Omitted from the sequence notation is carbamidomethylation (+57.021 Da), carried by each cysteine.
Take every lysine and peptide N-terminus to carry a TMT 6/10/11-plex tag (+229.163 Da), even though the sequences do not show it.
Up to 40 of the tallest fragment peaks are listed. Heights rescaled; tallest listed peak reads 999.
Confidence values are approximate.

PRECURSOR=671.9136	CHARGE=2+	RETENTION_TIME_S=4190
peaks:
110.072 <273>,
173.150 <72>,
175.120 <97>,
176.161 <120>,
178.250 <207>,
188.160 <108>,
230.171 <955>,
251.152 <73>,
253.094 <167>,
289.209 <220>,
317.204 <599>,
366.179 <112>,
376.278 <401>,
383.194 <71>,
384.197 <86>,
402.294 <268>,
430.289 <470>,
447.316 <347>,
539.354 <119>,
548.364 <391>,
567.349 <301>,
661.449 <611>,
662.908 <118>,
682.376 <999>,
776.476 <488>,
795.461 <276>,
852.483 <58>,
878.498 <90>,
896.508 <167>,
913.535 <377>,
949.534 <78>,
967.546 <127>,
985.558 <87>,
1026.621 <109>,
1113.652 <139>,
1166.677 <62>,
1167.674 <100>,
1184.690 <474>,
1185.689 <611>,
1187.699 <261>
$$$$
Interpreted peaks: {"376.278": "y1 +K", "447.316": "y2 +A", "548.364": "y3 +T", "661.449": "y4 +L", "776.476": "y5 +D", "913.535": "y6 +H", "1026.621": "y7 +L", "317.204": "b1 +S", "430.289": "b2 +L", "567.349": "b3 +H", "682.376": "b4 +D", "795.461": "b5 +L", "896.508": "b6 +T", "967.546": "b7 +A", "878.498": "b6-H2O", "949.534": "b7-H2O", "289.209": "a1", "402.294": "a2", "539.354": "a3", "662.908": "precursor-H2O 2+", "251.152": "int LH", "253.094": "int HD", "366.179": "int LHD", "110.072": "Imm-H", "230.171": "cleaved tag"}
Top candidate: SLHDLTAK (confidence 99%)
Modified residues: only the fixed ones
Calculated monoisotopic mass: 1341.8022 Da
Precursor mass error: +7.8 ppm
Matched intensity: 76%
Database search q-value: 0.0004
Protein: Metal dependent phosphohydrolase (Dhaf_4580, B8FWT3)
Precursor neutral mass: 1341.813 Da

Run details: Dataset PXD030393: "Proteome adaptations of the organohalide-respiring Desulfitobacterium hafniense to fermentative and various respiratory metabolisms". organism=Desulfitobacterium hafniense DCB-2. Digest: trypsin. Acquisition details: instrument Orbitrap Fusion Lumos, fragmentation HCD.